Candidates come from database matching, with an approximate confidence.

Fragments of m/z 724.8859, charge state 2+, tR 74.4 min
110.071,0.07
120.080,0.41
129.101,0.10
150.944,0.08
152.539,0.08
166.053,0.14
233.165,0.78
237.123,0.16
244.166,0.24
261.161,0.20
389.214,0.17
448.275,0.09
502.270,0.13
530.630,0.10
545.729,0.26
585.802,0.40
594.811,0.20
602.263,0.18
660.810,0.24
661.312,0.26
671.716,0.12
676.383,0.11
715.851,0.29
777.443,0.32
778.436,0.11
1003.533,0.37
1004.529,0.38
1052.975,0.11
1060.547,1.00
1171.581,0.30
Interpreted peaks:
120.08 F immonium
129.10 y1-H2O
233.17 a2
261.16 b2
389.21 b3
448.28 y4
502.27 y9²⁺
585.80 y11-H2O²⁺
594.81 y11²⁺
676.38 y6
777.44 y7
1003.53 y9
1004.53 y9 13C
1060.55 y10
1171.58 y11-NH3
First choice: FLQGPETDLTTVK
P(correct): 0.99
Mods: none
Calculated mass: 1447.7559 Da
Mass error: +1.0 ppm
Matched intensity: 67%
Bond coverage: 6 of 12
Order taken from the database: F1-L2, P5-E6, D8-L9, T10-K13

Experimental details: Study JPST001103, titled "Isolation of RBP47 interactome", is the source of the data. The sample comes from Arabidopsis thaliana. Leaf extracts immunoprecipitated with anti-GFP magnetic beads (µMACS), on-bead trypsin digestion, stage-tip desalting; nanoLC C18 (Waters BEH, 25 cm) on Orbitrap Eclipse, DDA HCD, label-free iBAQ quantification in MaxQuant. The sample: material: leaf; extract: anti-GFP immunoprecipitate, on-bead tryptic digest. The digesting enzyme was trypsin.